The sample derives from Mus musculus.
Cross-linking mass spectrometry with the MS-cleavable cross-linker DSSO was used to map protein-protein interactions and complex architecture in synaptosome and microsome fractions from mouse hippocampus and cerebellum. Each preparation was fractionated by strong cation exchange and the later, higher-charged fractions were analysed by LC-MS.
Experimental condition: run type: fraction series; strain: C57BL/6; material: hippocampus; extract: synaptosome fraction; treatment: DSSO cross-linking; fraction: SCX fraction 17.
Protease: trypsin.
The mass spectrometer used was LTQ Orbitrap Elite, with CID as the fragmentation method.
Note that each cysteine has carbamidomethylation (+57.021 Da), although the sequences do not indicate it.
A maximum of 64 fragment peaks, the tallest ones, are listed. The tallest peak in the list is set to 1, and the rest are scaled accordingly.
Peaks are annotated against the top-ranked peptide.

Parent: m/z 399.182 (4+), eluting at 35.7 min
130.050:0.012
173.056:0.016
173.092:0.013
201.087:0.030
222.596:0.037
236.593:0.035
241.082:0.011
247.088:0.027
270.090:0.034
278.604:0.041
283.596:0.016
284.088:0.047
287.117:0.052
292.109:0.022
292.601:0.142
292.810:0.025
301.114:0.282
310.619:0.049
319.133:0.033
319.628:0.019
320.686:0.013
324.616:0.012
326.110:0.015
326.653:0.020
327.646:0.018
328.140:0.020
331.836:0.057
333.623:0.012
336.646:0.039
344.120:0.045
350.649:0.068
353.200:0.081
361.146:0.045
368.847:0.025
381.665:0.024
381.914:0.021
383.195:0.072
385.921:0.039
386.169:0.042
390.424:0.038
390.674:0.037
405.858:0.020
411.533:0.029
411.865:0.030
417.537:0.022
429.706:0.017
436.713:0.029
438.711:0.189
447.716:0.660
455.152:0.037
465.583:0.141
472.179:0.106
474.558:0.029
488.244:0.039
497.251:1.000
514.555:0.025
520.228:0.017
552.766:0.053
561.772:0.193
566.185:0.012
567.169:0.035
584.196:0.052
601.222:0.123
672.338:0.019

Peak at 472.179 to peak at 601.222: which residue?
Gap of 129.043 observed, consistent with residue mass 129.043 for glutamate (E).

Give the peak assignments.
mz,ion
326.653,y5^2+
383.195,y6^2+ +I
447.716,y7^2+ +E
497.251,y8^2+ +V
331.836,y8^3+
561.772,y9^2+ +E
417.537,y10^3+ +Q
474.558,y12^3+ +GN
173.056,b2 +N(+0.98)G
344.120,b4 +GN
472.179,b5 +Q
601.222,b6 +E
438.711,y7-18^2+
488.244,y8-18^2+
552.766,y9-18^2+
326.110,b4-18
455.152,b5-17
584.196,b6-17

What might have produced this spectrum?
1. N(+0.98)GGNQEVEIAHCHK [0.95]